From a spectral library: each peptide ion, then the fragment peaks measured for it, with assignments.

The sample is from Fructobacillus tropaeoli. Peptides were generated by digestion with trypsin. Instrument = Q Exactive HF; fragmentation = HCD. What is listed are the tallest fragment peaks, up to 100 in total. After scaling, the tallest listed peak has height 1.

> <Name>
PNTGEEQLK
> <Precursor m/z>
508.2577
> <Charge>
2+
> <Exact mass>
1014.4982
mass/charge    Relative       label
     70.066        1.00       Imm-P
     86.097        0.20     Imm-L/I
    212.103        0.17          b2
    212.197        0.14
    129.102        0.12      y1-H2O
     84.081        0.11   Imm-K-NH3
    147.113        0.11          y1
    136.076        0.07
    130.086        0.07      y1-NH3
    167.081        0.07
     74.061        0.06       Imm-T
     72.081        0.06
    260.198        0.05          y2
    101.071        0.05       Imm-Q
    184.108        0.05          a2
     84.045        0.05   Imm-E-H2O
    110.072        0.04
    303.728        0.04
    517.298        0.03          y4
    703.362        0.03          y6
    125.071        0.03
    388.256        0.03          y3
    115.087        0.03
     56.050        0.02
    258.109        0.02 internal EQ
    129.066        0.02
    102.055        0.02       Imm-E
    313.151        0.02          b3
    371.231        0.02      y3-NH3
    804.411        0.02          y7
    249.160        0.02
    370.247        0.02      y3-H2O
    242.187        0.02      y2-H2O
    187.072        0.02 internal GE
    216.097        0.02 internal NT
     87.056        0.01       Imm-N
    274.103        0.01
    195.077        0.01      b2-NH3
    173.092        0.01
    288.121        0.01 internal TGE
    227.103        0.01
    259.092        0.01 internal EE
    261.157        0.01
    226.120        0.01
    188.104        0.01 internal NT-CO
    147.125        0.01
    658.313        0.01
//
Certainty: 99%